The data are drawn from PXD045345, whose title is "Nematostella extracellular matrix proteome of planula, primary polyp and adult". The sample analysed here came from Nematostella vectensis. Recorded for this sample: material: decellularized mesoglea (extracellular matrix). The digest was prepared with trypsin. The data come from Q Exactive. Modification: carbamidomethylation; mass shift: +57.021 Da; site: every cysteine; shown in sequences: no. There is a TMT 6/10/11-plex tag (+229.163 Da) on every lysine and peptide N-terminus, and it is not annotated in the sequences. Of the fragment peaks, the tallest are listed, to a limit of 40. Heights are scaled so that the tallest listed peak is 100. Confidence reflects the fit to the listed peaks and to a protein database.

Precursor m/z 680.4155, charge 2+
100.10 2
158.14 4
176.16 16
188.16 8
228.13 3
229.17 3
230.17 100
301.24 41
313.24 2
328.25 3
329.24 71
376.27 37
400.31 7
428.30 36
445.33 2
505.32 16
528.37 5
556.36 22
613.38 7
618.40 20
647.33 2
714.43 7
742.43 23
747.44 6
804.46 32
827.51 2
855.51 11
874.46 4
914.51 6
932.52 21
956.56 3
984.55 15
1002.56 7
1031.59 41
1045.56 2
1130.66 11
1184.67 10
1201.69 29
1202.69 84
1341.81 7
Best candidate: VVQGELEK
Posterior probability: 0.99
Not ruled out: none
Modified residues: only the fixed ones | Formula: C55[13C]8H108N12[15N]2O18 | Share of listed intensity explained: 73% | Bond coverage: 7 of 7 | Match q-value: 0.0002 | Protein: Tropomyosin (NEMVEDRAFT_v1g210012, A7SC63) | Precursor neutral mass: 1358.816 Da | Stretches of unproven order: none
Matched peaks:
  230.17 tag ion
  329.24 b1
  1031.59 y7
  301.24 a1
  376.27 y1
  428.30 b2
  804.46 y5
  742.43 b5
  556.36 b3
  932.52 y6
  618.40 y3
  505.32 y2
  984.55 b7
  855.51 b6
  400.31 a2
  613.38 b4
  714.43 a5
  747.44 y4
  914.51 y6-H2O
  528.37 a3
  956.56 a7
  228.13 int(VQ)
  827.51 a6